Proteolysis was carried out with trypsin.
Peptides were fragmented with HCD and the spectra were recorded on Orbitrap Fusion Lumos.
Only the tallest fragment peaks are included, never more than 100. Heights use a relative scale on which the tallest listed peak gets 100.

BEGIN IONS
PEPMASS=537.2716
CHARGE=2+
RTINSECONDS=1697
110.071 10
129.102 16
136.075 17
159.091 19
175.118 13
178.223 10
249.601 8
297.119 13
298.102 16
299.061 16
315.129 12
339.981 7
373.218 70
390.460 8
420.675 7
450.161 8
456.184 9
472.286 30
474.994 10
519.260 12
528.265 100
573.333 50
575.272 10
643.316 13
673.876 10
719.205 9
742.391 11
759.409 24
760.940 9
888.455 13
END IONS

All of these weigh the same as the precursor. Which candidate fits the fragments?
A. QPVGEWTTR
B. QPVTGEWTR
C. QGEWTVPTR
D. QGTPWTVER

C fits best. Matched b and y ions stand at 1 for A, 1 for B, 7 for C and 2 for D.

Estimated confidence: 0.99
Marked peaks: 528.265: precursor-18^2; 373.218: y3; 573.333: y5; 472.286: y4; 759.409: y6; 159.091: Imm-W; 298.102: b3-17; 175.118: y1; 297.119: b3-18; 888.455: y7; 315.129: b3; 742.391: y6-17